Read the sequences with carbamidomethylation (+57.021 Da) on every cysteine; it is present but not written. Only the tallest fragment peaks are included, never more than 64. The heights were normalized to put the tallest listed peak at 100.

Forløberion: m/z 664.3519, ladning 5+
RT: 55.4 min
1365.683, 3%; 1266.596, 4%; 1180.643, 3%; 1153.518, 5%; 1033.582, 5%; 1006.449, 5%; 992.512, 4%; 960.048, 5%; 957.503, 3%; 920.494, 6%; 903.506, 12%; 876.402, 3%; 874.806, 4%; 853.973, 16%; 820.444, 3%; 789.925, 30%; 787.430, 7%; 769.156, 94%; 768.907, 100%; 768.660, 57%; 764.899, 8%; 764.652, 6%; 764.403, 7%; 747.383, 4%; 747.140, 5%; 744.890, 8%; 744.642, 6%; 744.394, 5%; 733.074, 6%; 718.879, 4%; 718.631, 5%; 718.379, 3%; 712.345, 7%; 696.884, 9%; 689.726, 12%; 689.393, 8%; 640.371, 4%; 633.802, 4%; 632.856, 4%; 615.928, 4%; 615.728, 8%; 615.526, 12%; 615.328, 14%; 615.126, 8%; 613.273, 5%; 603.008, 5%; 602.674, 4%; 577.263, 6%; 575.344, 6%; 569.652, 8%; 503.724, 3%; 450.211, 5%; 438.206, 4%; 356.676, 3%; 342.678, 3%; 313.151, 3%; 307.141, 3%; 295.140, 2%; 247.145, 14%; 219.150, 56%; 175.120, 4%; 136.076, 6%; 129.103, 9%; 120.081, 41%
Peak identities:
mz,ion
120.081,imm F
136.076,imm Y
175.120,y1
219.150,a2
247.145,b2
295.140,int PSQ-H2O
313.151,int PSQ
450.211,int PSQH
569.652,y13(3+)
575.344,y9(2+)
602.674,y14(3+)
603.008,y14(3+) iso1
613.273,int PSQHY
615.126,y24(5+)
615.328,y24(5+) iso1
615.526,y24(5+) iso2
615.728,y24(5+) iso3
632.856,y10(2+)
640.371,y15(3+)
689.393,y16(3+)
689.726,y16(3+) iso1
696.884,y11(2+)
712.345,int PSQHYV
733.074,y17(3+)
787.430,y18(3+)
789.925,y12(2+)
820.444,y19(3+)
853.973,y13(2+)
874.806,y20(3+)
903.506,y14(2+)
920.494,y21(3+)
960.048,y15(2+)
1033.582,y16(2+)
1180.643,y18(2+)
Peptide: FVPSQHYVYMFLVKWQDLSEKVVYRR, secure
Mods: none; Molecular formula: C158H233N39O38S; Precursor mass error: +0.4 ppm; Matched intensity: 48%; Backbone bonds with an ion: 15 of 25; Protein's organism: Homo sapiens; Stretches of unproven order: F1-V2, P3-Q5, L18-R25

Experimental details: Taxonomy: Homo sapiens. Protein digestion was performed with trypsin. Fragment ions were generated by HCD.